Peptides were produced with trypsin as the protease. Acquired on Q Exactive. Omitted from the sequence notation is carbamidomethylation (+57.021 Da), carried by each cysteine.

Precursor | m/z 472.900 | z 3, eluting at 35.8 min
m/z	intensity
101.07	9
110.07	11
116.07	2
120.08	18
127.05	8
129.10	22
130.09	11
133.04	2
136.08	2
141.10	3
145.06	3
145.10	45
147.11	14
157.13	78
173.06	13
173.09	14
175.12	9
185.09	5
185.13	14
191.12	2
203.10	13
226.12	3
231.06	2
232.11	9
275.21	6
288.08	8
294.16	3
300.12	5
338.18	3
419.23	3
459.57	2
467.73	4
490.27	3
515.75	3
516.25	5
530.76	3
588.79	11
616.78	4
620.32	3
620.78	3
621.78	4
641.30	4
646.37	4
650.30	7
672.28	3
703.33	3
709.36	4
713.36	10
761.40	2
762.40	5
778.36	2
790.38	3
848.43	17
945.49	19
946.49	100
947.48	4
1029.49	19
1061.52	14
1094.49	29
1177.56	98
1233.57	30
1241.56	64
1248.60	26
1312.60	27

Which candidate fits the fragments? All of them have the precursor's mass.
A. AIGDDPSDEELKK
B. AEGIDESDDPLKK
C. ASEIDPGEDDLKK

A = AIGDDPSDEELKK. The counts of b and y ions that match are 9 for A, 2 for B and 2 for C.

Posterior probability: 99%
Fragment assignments: 129.10 = y1-H2O+; 130.09 = y1-NH3+; 147.11 = y1+; 157.13 = a2+; 185.13 = b2+; 275.21 = y2+; 530.76 = y9++; 616.78 = y11++; 646.37 = y5+; 761.40 = y6+; 848.43 = y7+; 945.49 = y8+